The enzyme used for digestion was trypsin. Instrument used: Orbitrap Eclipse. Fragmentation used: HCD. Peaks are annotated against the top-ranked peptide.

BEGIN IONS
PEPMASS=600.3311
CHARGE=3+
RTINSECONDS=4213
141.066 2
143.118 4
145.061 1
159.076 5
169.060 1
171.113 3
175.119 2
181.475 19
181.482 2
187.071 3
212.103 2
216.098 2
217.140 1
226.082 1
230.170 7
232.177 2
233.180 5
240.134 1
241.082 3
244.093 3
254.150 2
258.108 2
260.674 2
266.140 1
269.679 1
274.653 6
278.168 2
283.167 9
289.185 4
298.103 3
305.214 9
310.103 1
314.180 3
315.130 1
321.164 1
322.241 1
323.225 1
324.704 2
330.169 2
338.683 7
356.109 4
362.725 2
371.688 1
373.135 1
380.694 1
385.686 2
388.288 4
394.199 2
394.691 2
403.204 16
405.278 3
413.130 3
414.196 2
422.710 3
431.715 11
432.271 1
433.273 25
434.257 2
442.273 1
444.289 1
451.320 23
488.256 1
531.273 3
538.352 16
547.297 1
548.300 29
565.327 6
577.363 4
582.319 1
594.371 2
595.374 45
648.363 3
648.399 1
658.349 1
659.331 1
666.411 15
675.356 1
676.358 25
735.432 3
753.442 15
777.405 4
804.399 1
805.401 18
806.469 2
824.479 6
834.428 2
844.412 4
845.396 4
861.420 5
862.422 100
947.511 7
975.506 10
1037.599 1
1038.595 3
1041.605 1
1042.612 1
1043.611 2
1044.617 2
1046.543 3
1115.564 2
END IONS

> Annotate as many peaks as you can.
y1 +K[+304.2071] = 451.32, y2 +S = 538.35, y2++ = 269.68, y3 +G = 595.37, y4 +A = 666.41, y5 +S = 753.44, y6 +A = 824.48, b1 +[+304.2071]-Q = 433.27, b2 +D = 548.30, b3 +Q = 676.36, b4 +E = 805.40, b5 +G = 862.42, b6 +L = 975.51, b7 +A = 1046.54, y2-H2O++ = 260.67, y3-H2O = 577.36, y3-H2O++ = 289.19, y4-H2O = 648.40, y4-H2O++ = 324.70, y5-H2O = 735.43, y6-H2O = 806.47, b2-NH3 = 531.27, b3-H2O = 658.35, b3-NH3 = 659.33, b5-H2O = 844.41, b5-NH3 = 845.40, b8-H2O = 1115.56, a1 = 405.28, a3 = 648.36, a4 = 777.41, a5 = 834.43, a6 = 947.51, internal AS-H2O = 141.07, internal GL-CO = 143.12, internal GS = 145.06, internal AS = 159.08, internal EG-H2O = 169.06, internal GL = 171.11, internal EG = 187.07, internal SAG = 216.10, internal DQ = 244.09, internal QE = 258.11, internal QEG = 315.13, internal DQE = 373.14, whole tag = 305.21

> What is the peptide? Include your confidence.
[+304.2071]-QDQEGLASAGSK[+304.2071]
Reliability: 0.99

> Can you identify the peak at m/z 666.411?
m/z 666.411 is identified as y4, representing the last 4 residues (AGSK), charge 1+.

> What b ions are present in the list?
b1, b2, b3, b4, b5, b6 and b7.